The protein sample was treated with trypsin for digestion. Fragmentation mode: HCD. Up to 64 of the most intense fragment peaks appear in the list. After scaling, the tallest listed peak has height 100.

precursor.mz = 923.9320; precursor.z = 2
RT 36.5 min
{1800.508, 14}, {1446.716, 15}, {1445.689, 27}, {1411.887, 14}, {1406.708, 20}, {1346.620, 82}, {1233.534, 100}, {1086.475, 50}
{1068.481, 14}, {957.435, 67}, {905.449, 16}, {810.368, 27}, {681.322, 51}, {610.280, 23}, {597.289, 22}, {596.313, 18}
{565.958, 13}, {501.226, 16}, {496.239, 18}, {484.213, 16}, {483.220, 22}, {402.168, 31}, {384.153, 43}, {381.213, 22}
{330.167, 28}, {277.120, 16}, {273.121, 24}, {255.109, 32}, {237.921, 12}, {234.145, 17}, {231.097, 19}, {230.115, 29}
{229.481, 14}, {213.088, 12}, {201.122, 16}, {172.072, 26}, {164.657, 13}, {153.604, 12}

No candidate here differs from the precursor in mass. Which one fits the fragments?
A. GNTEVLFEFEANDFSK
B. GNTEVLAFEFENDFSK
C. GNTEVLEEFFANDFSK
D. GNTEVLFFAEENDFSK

Choice A, GNTEVLFEFEANDFSK. Ion types: b and y; matched: 15 for A, 11 for B, 12 for C and 12 for D.

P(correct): 99%
Annotated peaks: y2 234.145, y3 381.213, y4 496.239, y5 610.280, y6 681.322, y7 810.368, y8 957.435, y9 1086.475, y10 1233.534, y11 1346.620, y12 1445.689, b2 172.072, b3 273.121, b4 402.168, b5 501.226, y9-H2O 1068.481, b3-H2O 255.109, b4-H2O 384.153, b5-H2O 483.220, b5-NH3 484.213, b6-H2O 596.313, b6-NH3 597.289, int(TE-H2O) 213.088, int(TE) 231.097, int(FE) 277.120, int(TEV) 330.167